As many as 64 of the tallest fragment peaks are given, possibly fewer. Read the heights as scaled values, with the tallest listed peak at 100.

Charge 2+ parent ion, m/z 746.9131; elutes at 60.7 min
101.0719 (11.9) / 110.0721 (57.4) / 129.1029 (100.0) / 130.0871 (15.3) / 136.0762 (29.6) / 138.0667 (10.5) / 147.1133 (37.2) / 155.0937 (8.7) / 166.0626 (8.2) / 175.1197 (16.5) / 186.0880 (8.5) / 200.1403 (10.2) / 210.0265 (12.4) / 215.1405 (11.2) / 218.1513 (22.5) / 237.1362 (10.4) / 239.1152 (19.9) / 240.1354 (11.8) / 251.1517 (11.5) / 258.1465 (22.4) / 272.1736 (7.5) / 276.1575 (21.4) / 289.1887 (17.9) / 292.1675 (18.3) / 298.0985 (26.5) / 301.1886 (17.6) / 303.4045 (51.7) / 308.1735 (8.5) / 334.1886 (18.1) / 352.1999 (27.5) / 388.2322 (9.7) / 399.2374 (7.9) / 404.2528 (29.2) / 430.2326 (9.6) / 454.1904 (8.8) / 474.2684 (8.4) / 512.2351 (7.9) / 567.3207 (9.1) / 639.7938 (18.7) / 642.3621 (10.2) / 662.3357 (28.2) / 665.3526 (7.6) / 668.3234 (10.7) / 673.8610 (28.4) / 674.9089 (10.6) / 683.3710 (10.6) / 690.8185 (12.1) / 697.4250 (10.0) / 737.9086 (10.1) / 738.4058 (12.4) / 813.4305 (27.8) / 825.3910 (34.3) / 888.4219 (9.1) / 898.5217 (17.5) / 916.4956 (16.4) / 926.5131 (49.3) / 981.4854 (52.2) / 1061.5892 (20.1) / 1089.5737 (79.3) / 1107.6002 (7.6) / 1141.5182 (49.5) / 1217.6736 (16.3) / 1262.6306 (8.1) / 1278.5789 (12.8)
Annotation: y1 +K at 147.1133; y2 +E at 276.1575; y3 +K at 404.2528; y4 +Y at 567.3207; b3 +RLE at 399.2374; b6 +TAA at 642.3621; b8 +GN at 813.4305; b9 +L at 926.5131; b10 +Y at 1089.5737; b11 +K at 1217.6736; b12^2+ +E at 673.8610; y1-H2O at 129.1029; y1-NH3 at 130.0871; y2-H2O at 258.1465; b12-NH3^2+ at 665.3526; a9 at 898.5217; parent-H2O^2+ at 737.9086; parent-NH3^2+ at 738.4058; Imm-Y at 136.0762
Interpretation: RLETAAGNLYKEK
Estimated confidence: 0.99
Formula: C65H109N19O21 | Monoisotopic mass: 1491.8045 Da | Error: +4.8 ppm | Matched intensity: 41% | Backbone bonds with an ion: 7 of 12 | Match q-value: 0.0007
Another precursor seems to contribute: ITHC[Carbamidomethyl]GVYGMGQAAK (2+, m/z 746.86): b2 at 215.1405; y2 at 218.1513; y3 at 289.1887; b3 at 352.1999; y5 at 474.2684; b4 at 512.2351; y7 at 662.3357; b6 at 668.3234; y10 at 981.4854; y11 at 1141.5182; y12 at 1278.5789

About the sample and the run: The sample originates from Drosophila melanogaster. The protein sample was treated with trypsin for digestion. The spectra were recorded with HCD fragmentation.